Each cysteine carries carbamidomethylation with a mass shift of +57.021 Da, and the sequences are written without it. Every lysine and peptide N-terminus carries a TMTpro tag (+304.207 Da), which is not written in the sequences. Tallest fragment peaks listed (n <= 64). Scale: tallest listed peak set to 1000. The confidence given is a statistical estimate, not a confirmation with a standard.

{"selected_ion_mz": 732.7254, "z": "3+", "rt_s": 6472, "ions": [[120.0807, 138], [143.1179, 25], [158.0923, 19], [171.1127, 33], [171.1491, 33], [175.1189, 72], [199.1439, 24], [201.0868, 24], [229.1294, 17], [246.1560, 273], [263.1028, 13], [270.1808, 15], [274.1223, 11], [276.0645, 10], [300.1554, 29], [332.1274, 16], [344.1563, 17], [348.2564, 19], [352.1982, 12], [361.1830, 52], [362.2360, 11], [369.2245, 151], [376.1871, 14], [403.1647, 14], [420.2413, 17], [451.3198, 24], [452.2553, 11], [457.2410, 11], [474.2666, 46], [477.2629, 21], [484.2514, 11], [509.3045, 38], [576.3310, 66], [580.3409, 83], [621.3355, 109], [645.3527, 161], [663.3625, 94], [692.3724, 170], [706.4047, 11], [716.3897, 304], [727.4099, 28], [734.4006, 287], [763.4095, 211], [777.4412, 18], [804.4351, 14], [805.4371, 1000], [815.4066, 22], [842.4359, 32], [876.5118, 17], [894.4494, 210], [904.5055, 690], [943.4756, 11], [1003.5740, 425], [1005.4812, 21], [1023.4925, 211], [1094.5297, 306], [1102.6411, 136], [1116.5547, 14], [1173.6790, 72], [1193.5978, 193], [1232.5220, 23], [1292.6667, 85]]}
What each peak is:
175.1189: y1 +R
246.1560: y2 +A
361.1830: y3 +D
474.2666: y4 +L
621.3355: y5 +F
692.3724: y6 +A
763.4095: y7 +A
894.4494: y8 +M
1023.4925: y9 +E
1094.5297: y10 +A
1193.5978: y11 +V
1292.6667: y12 +V
420.2413: b1 +D
477.2629: b2 +G
576.3310: b3 +V
663.3625: b4 +S
734.4006: b5 +A
805.4371: b6 +A
904.5055: b7 +V
1003.5740: b8 +V
1102.6411: b9 +V
1173.6790: b10 +A
158.0923: y1-NH3
229.1294: y2-NH3
344.1563: y3-NH3
457.2410: y4-NH3
1005.4812: y9-H2O
645.3527: b4-H2O
716.3897: b5-H2O
706.4047: a5
777.4412: a6
876.5118: a7
143.1179: int AV-CO
171.1127: int AV
171.1491: int VV-CO
199.1439: int VV
201.0868: int AE
270.1808: int AVV
274.1223: int MAA
300.1554: int VAE
332.1274: int AEM
376.1871: int FLD
403.1647: int AEMA
120.0807: imm(F)
Candidates:
#1 DGVSAAVVVAEMAAFLDAR [almost certain, 99%]
Modifications: only the fixed ones | Calculated mass: 2195.1581 Da | Bond coverage: 18 of 18 | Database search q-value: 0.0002 | Neutral mass: 2195.154 Da | Order taken from the database: none

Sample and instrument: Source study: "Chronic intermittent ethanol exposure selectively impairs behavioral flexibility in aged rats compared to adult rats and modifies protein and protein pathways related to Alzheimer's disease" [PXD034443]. Species: Rattus norvegicus. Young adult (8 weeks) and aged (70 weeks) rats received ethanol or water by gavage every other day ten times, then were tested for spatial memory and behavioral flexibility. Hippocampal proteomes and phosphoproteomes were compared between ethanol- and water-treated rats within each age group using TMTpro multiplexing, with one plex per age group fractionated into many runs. The sample: material: hippocampus; time: young adult (8 weeks old at start); tmt mix: ethanol gavage and water gavage rats; fraction: 7. The protein sample was treated with trypsin for digestion. Acquisition instrument: Q Exactive HF.